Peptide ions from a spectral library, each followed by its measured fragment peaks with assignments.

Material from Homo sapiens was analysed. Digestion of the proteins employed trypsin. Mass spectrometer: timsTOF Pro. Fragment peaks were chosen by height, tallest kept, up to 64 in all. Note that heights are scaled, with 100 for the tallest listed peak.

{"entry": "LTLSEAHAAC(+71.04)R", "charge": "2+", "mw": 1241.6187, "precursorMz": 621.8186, "peaks": [[272.126, 6], [284.166, 4], [302.173, 5, "int TLS"], [310.215, 4, "b(3)-H2O"], [312.157, 5], [314.654, 4, "y(5) 2+"], [316.114, 9], [316.123, 7], [338.096, 4], [349.163, 4, "y(2)"], [356.122, 4], [387.161, 5], [397.182, 4], [397.239, 3, "b(4)-H2O"], [420.199, 14, "y(3)"], [426.185, 9], [431.212, 5, "int TLSE"], [445.159, 6], [458.213, 12, "y(8) 2+"], [491.241, 35, "y(4)"], [493.242, 9], [502.297, 12], [503.761, 4], [510.269, 3], [515.221, 3], [516.196, 6], [538.247, 4], [570.766, 4], [579.310, 4], [611.274, 5, "y(5)-NH3"], [615.336, 4, "b(6)"], [628.300, 67, "y(5)"], [631.343, 6], [645.238, 6], [645.272, 4], [658.270, 5], [680.261, 3], [699.338, 63, "y(6)"], [699.372, 4], [702.384, 18], [724.400, 4, "a(7)"], [729.311, 6], [752.397, 8, "b(7)"], [801.396, 4], [811.363, 4, "y(7)-NH3"], [827.384, 6], [828.377, 15, "y(7)"], [829.381, 19], [831.422, 11], [894.462, 4, "b(9)"], [897.404, 7, "y(8)-H2O"], [898.386, 6, "y(8)-NH3"], [899.391, 8], [915.409, 76, "y(8)"], [946.449, 19], [1028.493, 100, "y(9)"], [1057.482, 5], [1075.501, 21], [1111.525, 12, "y(10)-H2O"], [1129.532, 6], [1129.543, 29, "y(10)"], [1146.519, 9], [1224.633, 15], [1242.626, 74, "parent"]]}
Match probability: 99%

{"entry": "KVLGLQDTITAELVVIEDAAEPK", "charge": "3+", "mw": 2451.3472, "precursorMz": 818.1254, "peaks": [[214.127, 9], [244.166, 9, "y(2)"], [245.081, 9], [287.135, 10], [287.187, 10], [302.134, 13, "int TAE"], [398.239, 37], [403.271, 9], [445.211, 10], [457.235, 15], [483.330, 13], [500.228, 10], [511.320, 16], [516.194, 15], [575.282, 11], [599.293, 12], [604.344, 12], [612.365, 11], [628.343, 9], [630.310, 31, "y(6)"], [635.356, 19, "b(12) 2+"], [636.990, 10], [668.066, 10], [712.028, 11], [728.339, 14], [742.351, 9], [750.432, 9], [759.352, 77, "y(7)"], [760.375, 16], [782.475, 15], [806.184, 9], [819.938, 13], [822.378, 11], [826.467, 9], [849.465, 47], [853.402, 12], [855.494, 12, "b(8)"], [872.434, 78, "y(8)"], [921.480, 10], [930.617, 9], [962.545, 27], [968.580, 40, "b(9)"], [971.503, 100, "y(9)"], [1006.256, 16], [1058.636, 11], [1069.605, 16], [1070.557, 14, "y(10)"], [1081.593, 9], [1122.654, 35, "b(11)-H2O"], [1125.622, 12], [1126.622, 32], [1132.572, 13], [1138.570, 12], [1140.659, 19, "b(11)"], [1168.683, 24], [1176.274, 10], [1206.114, 17], [1207.680, 26], [1208.686, 42], [1269.698, 57, "b(12)"], [1364.771, 10, "b(13)-H2O"], [1382.789, 53, "b(13)"], [1481.862, 54, "b(14)"], [2004.063, 16]]}
Match probability: 99%